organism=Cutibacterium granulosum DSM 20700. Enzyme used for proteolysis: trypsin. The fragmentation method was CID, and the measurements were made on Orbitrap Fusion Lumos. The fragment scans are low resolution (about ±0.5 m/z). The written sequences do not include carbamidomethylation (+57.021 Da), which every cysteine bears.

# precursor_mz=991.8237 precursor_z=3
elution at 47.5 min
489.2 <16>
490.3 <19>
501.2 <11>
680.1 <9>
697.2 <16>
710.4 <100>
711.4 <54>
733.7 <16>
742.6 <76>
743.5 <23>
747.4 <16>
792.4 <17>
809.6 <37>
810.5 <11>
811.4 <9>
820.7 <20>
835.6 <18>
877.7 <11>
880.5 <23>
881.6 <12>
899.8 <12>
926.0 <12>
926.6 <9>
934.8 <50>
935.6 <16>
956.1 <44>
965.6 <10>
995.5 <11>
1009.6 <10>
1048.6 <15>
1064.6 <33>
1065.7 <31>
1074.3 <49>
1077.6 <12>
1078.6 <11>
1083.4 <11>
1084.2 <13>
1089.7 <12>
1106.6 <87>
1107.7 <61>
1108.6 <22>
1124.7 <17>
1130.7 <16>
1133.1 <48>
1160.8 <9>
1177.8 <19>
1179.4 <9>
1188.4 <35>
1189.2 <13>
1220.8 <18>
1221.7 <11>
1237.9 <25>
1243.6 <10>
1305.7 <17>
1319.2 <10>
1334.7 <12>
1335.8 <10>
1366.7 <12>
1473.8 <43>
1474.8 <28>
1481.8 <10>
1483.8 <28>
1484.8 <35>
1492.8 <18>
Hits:
  VTGAKPTHWVAQTDFNNPEAVGYLSDR | 90%
Elemental formula: C132H197N37O42 | Theoretical neutral mass: 2972.4417 Da | Error: +2.5 ppm | Share of listed intensity explained: 45% | Observed mass: 2972.449 Da | Order not fixed by the main ion series: V1-V10, A11-D14, G22-Y23, L24-R27
Peak identities:
490.3  y4
710.4  y6
711.4  y6+i
792.4  b8 or y7-NH3
809.6  y7
810.5  y7+i
820.7  b15²⁺
877.7  b16²⁺
880.5  y8
881.6  y8+i
934.8  b17²⁺
1009.6  y9
1074.3  b20-H2O²⁺
1077.6  b10
1083.4  b20²⁺
1106.6  y10
1107.7  y10+i
1130.7  b11-H2O
1220.8  y11
1221.7  y11+i
1334.7  y12
1335.8  y12+i
1481.8  y13
1492.8  b14